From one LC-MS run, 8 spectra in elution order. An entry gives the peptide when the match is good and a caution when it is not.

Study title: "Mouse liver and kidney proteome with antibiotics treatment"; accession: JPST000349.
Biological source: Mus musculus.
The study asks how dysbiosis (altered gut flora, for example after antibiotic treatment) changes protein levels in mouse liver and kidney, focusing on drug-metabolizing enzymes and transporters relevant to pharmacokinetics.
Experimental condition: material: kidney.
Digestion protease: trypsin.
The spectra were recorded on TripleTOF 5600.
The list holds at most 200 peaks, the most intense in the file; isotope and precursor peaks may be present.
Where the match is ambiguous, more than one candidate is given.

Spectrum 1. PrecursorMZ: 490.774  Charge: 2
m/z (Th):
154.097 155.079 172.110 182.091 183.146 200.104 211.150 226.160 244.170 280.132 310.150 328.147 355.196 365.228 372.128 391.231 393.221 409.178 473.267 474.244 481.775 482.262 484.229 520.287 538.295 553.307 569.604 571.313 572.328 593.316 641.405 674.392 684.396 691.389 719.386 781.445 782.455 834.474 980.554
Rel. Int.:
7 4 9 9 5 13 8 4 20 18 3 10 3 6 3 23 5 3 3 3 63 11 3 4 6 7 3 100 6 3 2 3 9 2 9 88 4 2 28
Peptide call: QAPLPTEPK
Match probability: 0.99
Backbone bonds with an ion: 4 of 8
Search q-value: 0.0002
Measured neutral mass: 979.533 Da
Order not fixed by the main ion series: Q1-A2, P5-E7, P8-K9
Peak labels: a(2) = 172.110, b(2)-H2O = 182.091, b(2) = 200.104, y(2) = 244.170, b(3)-NH3 = 280.132, y(3)-H2O = 355.196, y(7)++ = 391.231, b(4)-NH3 = 393.221, precursor-H2O++ = 481.775, precursor-NH3++ = 482.262, y(5)-H2O = 553.307, y(5) = 571.313, y(6) = 684.396, b(7)-H2O = 719.386, y(7) = 781.445, y(7) isotope = 782.455, y(8)-H2O = 834.474

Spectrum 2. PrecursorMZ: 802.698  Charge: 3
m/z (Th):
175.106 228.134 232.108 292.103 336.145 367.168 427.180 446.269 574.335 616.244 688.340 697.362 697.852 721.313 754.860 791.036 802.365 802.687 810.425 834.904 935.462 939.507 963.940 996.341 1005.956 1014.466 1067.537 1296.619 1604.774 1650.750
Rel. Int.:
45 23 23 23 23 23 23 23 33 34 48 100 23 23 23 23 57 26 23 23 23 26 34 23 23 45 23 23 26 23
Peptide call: SSGFTGNSC(cam)DPGTAQEHVQAVTR
Match probability: 0.90
Backbone bonds with an ion: 7 of 22
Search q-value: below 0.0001
Measured neutral mass: 2405.072 Da
Order not fixed by the main ion series: S1-F4, G6-S8, C9-D10, P11-Q15, E16-V18, A20-R23
Peak labels: int. VQ = 228.134, y(4) = 446.269, y(5) = 574.335, y(13)++ = 697.362, y(15)++ = 834.904, y(8) = 939.507, y(18)++ = 963.940, b(10)-NH3 = 996.341, y(19)-NH3++ = 1005.956, y(19)++ = 1014.466, y(15)-H2O = 1650.750

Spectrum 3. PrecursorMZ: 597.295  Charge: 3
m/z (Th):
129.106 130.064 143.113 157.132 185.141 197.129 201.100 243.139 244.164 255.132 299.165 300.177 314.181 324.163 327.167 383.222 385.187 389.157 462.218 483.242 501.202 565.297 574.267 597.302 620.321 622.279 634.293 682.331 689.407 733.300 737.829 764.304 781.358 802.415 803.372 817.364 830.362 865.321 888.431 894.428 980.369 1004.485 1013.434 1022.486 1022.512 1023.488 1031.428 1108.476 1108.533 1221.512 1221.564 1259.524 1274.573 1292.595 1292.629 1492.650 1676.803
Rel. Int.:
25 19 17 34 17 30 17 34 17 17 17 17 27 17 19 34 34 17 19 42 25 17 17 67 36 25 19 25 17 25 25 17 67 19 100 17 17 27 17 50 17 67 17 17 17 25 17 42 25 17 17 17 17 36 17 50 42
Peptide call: LALEAAIKDNEC(cam)EEGK
Match probability: 0.99
Backbone bonds with an ion: 9 of 15
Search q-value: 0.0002
Measured neutral mass: 1788.863 Da
Order not fixed by the main ion series: E4-A5, N10-C12, E13-K16
Peak labels: a(2) = 157.132, y(4) = 462.218, y(6)-H2O = 733.300, y(13)-H2O++ = 737.829, y(14)++ = 803.372, y(7) = 865.321, y(8) = 980.369, y(9) = 1108.476, y(10) = 1221.564, y(11)-H2O = 1274.573, y(11) = 1292.595, y(13) = 1492.650, y(15) = 1676.803

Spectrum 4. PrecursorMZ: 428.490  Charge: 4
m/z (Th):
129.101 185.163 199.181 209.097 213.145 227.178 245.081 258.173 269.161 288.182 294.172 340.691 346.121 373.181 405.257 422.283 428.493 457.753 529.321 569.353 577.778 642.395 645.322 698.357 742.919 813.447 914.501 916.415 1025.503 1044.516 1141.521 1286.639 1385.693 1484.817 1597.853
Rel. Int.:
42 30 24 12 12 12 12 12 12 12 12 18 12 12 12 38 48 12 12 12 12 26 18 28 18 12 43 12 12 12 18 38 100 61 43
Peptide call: LLVVDKETDEFFKK
Match probability: 0.90
Backbone bonds with an ion: 6 of 13
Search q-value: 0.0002
Measured neutral mass: 1709.931 Da
Order not fixed by the main ion series: D5-E10, F12-K14
Peak labels: a(2) = 199.181, b(2) = 227.178, int. DE = 245.081, y(5)-H2O++ = 340.691, y(3)-NH3 = 405.257, y(3) = 422.283, precursor++++ = 428.493, y(4) = 569.353, b(11)++ = 645.322, y(8)-H2O = 1025.503, y(10) = 1286.639, y(11) = 1385.693, y(13) = 1597.853

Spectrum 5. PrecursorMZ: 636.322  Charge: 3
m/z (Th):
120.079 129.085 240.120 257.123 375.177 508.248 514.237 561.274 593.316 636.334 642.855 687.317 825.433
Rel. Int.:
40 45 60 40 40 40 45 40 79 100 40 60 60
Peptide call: EQFFAVFERPQGAPGAR
Match probability: 0.60
Measured neutral mass: 1905.944 Da
Peak labels: imm. F = 120.079, int. QGA = 257.123, int. PQGAPG = 508.248, y(11)++ = 593.316, y(12)++ = 642.855, y(15)++ = 825.433

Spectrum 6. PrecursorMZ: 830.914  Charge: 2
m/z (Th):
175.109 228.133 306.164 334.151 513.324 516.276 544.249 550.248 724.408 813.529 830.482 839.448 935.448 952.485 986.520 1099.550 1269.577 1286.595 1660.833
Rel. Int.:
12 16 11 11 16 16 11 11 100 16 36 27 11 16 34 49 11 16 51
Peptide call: LNFWNFDPNPLQR
Match probability: 0.90
Backbone bonds with an ion: 5 of 12
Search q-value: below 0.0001
Measured neutral mass: 1659.813 Da
Order not fixed by the main ion series: L1-N2, F3-N5, P8-N9, P10-R13
Peak labels: b(2) = 228.133, y(4) = 513.324, b(4)-NH3 = 544.249, y(6) = 724.408, y(7) = 839.448, y(8) = 986.520, y(10)-NH3 = 1269.577

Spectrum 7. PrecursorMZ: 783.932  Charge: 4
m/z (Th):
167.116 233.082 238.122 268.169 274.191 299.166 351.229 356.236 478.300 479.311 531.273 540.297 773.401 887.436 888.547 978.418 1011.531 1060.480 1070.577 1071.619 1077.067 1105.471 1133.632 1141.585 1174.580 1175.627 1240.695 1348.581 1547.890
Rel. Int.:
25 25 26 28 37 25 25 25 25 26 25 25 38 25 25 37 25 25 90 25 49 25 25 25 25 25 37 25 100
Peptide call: LHPAVQDGC(cam)PVLGQLPPLVAPSLLEQEVR
Match probability: 0.60
Measured neutral mass: 3131.699 Da
Peak labels: int. PAV = 268.169, y(2) = 274.191, y(6) = 773.401, y(9) = 1070.577, b(11) = 1174.580, y(11) = 1240.695, y(14) = 1547.890

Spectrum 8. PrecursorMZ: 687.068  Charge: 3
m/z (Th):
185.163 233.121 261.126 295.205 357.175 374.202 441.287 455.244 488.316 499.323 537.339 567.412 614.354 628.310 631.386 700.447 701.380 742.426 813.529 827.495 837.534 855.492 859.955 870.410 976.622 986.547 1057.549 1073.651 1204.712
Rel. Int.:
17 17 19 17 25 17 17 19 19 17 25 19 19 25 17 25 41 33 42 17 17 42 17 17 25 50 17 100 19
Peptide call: KVSAIDQLMPYLVLDILK
Match probability: 0.90
Backbone bonds with an ion: 9 of 17
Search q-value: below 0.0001
Measured neutral mass: 2058.182 Da
Order not fixed by the main ion series: K1-I5, V13-L14, D15-K18
Peak labels: int. PY = 261.126, y(4) = 488.316, b(5) = 499.323, y(9)++ = 537.339, b(6) = 614.354, y(6) = 700.447, b(7) = 742.426, y(7) = 813.529, b(8) = 855.492, y(8) = 976.622, b(9) = 986.547, y(9) = 1073.651, y(10) = 1204.712